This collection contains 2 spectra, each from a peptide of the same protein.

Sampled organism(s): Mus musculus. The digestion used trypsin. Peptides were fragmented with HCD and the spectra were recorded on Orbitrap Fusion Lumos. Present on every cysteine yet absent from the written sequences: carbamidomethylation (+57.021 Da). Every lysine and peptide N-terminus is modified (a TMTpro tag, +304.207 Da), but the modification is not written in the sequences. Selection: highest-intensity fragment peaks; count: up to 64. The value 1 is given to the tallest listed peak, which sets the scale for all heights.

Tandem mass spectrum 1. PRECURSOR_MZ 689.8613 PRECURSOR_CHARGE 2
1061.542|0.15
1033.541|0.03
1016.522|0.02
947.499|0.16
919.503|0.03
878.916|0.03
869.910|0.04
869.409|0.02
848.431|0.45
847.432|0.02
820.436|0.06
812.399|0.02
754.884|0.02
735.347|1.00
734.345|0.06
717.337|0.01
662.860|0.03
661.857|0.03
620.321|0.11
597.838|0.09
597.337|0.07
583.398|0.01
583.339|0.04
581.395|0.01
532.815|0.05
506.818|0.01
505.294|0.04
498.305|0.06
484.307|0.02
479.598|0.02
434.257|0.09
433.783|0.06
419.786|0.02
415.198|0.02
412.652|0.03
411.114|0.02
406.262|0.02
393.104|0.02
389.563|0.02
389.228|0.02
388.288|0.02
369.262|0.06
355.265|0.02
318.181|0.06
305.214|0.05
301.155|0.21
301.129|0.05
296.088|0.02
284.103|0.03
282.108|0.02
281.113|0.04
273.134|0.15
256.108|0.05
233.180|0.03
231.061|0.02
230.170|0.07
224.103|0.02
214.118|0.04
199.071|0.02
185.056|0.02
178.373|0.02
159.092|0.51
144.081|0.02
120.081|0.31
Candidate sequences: {"EADDIVNWL": "99%"}
Peak assignments:
1061.542|0.15 (b7)
1033.541|0.03 (a7)
1016.522|0.02 (n/a)
947.499|0.16 (b6)
919.503|0.03 (a6)
878.916|0.03 (n/a)
869.910|0.04 (n/a)
869.409|0.02 (n/a)
848.431|0.45 (b5)
847.432|0.02 (n/a)
820.436|0.06 (a5)
812.399|0.02 (n/a)
754.884|0.02 (n/a)
735.347|1.00 (b4)
734.345|0.06 (n/a)
717.337|0.01 (b4-H2O)
662.860|0.03 (n/a)
661.857|0.03 (n/a)
620.321|0.11 (b3)
597.838|0.09 (n/a)
597.337|0.07 (n/a)
583.398|0.01 (n/a)
583.339|0.04 (n/a)
581.395|0.01 (n/a)
532.815|0.05 (n/a)
506.818|0.01 (n/a)
505.294|0.04 (b2)
498.305|0.06 (n/a)
484.307|0.02 (n/a)
479.598|0.02 (n/a)
434.257|0.09 (b1)
433.783|0.06 (n/a)
419.786|0.02 (n/a)
415.198|0.02 (y3-NH3)
412.652|0.03 (n/a)
411.114|0.02 (n/a)
406.262|0.02 (a1)
393.104|0.02 (n/a)
389.563|0.02 (n/a)
389.228|0.02 (n/a)
388.288|0.02 (n/a)
369.262|0.06 (n/a)
355.265|0.02 (n/a)
318.181|0.06 (y2)
305.214|0.05 (whole tag)
301.155|0.21 (n/a)
301.129|0.05 (internal NW)
296.088|0.02 (n/a)
284.103|0.03 (n/a)
282.108|0.02 (n/a)
281.113|0.04 (n/a)
273.134|0.15 (internal NW-CO)
256.108|0.05 (n/a)
233.180|0.03 (n/a)
231.061|0.02 (internal DD)
230.170|0.07 (n/a)
224.103|0.02 (n/a)
214.118|0.04 (internal VN)
199.071|0.02 (n/a)
185.056|0.02 (n/a)
178.373|0.02 (n/a)
159.092|0.51 (imm. W)
144.081|0.02 (n/a)
120.081|0.31 (n/a)

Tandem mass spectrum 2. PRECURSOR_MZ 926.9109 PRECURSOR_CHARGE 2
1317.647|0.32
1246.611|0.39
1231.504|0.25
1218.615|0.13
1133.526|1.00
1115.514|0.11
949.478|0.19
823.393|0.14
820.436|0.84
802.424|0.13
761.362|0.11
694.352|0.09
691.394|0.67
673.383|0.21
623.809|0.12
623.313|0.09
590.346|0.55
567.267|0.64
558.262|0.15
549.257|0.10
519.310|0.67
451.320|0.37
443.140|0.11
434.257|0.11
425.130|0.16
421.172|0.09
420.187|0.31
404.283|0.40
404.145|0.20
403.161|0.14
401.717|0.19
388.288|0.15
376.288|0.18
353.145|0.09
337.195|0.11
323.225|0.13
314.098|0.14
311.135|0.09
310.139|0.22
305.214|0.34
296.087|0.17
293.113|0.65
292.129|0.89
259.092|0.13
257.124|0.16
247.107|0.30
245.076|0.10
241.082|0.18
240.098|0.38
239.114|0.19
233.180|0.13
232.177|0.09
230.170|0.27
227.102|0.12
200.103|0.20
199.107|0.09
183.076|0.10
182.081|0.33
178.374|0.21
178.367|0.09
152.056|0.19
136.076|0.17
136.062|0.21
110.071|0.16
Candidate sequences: {"VDATEES[Phospho]DLAQQY": "99%"}
Peak assignments:
1317.647|0.32 (b10-H3PO4)
1246.611|0.39 (b9-H3PO4)
1231.504|0.25 (b8)
1218.615|0.13 (n/a)
1133.526|1.00 (b8-H3PO4)
1115.514|0.11 (n/a)
949.478|0.19 (b6)
823.393|0.14 (n/a)
820.436|0.84 (b5)
802.424|0.13 (b5-H2O)
761.362|0.11 (n/a)
694.352|0.09 (n/a)
691.394|0.67 (b4)
673.383|0.21 (b4-H2O)
623.809|0.12 (n/a)
623.313|0.09 (n/a)
590.346|0.55 (b3)
567.267|0.64 (n/a)
558.262|0.15 (n/a)
549.257|0.10 (n/a)
519.310|0.67 (b2)
451.320|0.37 (n/a)
443.140|0.11 (n/a)
434.257|0.11 (n/a)
425.130|0.16 (n/a)
421.172|0.09 (y3-NH3)
420.187|0.31 (y3-H2O)
404.283|0.40 (b1)
404.145|0.20 (n/a)
403.161|0.14 (n/a)
401.717|0.19 (n/a)
388.288|0.15 (n/a)
376.288|0.18 (a1)
353.145|0.09 (n/a)
337.195|0.11 (n/a)
323.225|0.13 (n/a)
314.098|0.14 (n/a)
311.135|0.09 (n/a)
310.139|0.22 (y2)
305.214|0.34 (whole tag)
296.087|0.17 (n/a)
293.113|0.65 (y2-NH3)
292.129|0.89 (y2-H2O)
259.092|0.13 (internal EE)
257.124|0.16 (internal QQ)
247.107|0.30 (n/a)
245.076|0.10 (n/a)
241.082|0.18 (internal EE-H2O)
240.098|0.38 (n/a)
239.114|0.19 (n/a)
233.180|0.13 (n/a)
232.177|0.09 (n/a)
230.170|0.27 (n/a)
227.102|0.12 (n/a)
200.103|0.20 (internal AQ)
199.107|0.09 (n/a)
183.076|0.10 (n/a)
182.081|0.33 (y1)
178.374|0.21 (n/a)
178.367|0.09 (n/a)
152.056|0.19 (n/a)
136.076|0.17 (imm. Y)
136.062|0.21 (n/a)
110.071|0.16 (n/a)

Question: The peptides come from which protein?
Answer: Protein disulfide-isomerase (P4hb, P09103).

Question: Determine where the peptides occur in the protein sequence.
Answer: VDATEESDLAQQY (84-96), EADDIVNWL (123-131).

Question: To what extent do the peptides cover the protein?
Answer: The peptides cover 22 of the 509 residues, i.e. 4%.